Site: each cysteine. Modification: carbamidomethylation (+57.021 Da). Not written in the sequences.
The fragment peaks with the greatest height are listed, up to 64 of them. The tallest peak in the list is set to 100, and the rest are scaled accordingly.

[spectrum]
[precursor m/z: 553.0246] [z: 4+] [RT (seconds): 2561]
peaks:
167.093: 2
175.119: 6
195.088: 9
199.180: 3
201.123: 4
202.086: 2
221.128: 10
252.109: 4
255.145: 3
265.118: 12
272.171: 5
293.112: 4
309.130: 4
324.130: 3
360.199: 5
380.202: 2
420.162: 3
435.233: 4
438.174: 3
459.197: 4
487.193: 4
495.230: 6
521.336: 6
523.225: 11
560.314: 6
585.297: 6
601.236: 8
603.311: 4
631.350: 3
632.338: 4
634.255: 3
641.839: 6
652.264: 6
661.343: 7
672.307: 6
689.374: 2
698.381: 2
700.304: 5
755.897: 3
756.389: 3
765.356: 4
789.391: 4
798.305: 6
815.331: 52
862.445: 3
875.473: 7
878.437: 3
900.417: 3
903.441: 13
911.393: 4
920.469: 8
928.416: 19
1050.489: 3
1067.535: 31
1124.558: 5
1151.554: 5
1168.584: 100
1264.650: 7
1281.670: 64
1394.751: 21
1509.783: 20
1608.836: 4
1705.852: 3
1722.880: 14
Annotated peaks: {"y9": 1168.584, "y10": 1281.670, "b7": 815.331, "y8": 1067.535, "y11": 1394.751, "y12": 1509.783, "b8": 928.416, "y14": 1722.880, "y7-17": 903.441, "a2": 265.118, "int(GH)": 195.088, "b5": 601.236, "y7": 920.469, "y5-17": 661.343, "y10-17": 1264.650, "a6": 672.307, "b7-17": 798.305, "y1": 175.119, "b6": 700.304, "y2": 272.171, "y9-17": 1151.554, "y13": 1608.836, "y10-18(2+)": 632.338, "int(GHN)": 309.130, "y3": 435.233, "b2": 293.112, "b4": 487.193, "a4": 459.197, "b8-17": 911.393, "int(EGHN)": 438.174, "y2-17": 255.145, "a8": 900.417, "int(EGH)": 324.130, "y14-17": 1705.852, "int(GH-28)": 167.093}
Best hit: YEGHNVDILTFNQSRYPR - very strong, 99%
Modified residues: none | Elemental formula: C98H145N29O30 | Calculated monoisotopic mass: 2208.0712 Da | Precursor error: -0.9 ppm | Share of listed intensity explained: 78% | Bond coverage: 12 of 17 | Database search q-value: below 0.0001 | From protein: UTP--glucose-1-phosphate uridylyltransferase (SMACR_04810, A0A8S8ZWD4) | Position in protein: 194-211 | Taxon: Sordaria macrospora | Precursor neutral mass: 2208.069 Da
Likely also present: HNTAAPGFSQAHDPFASLANR/4 at m/z 553.02, with b2 252.109, y3 360.199, b5 495.230, y5 560.314, y6 631.350, y8 875.473

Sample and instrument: The sample was taken from Sordaria macrospora. Sample details: strain: R19027 (wild type); genotype: wild type; genome: PRJNA391581; material: mycelium; time: 7 days; medium: BMM liquid medium; method: trypsin digestion, pH 8. The proteins underwent trypsin digestion.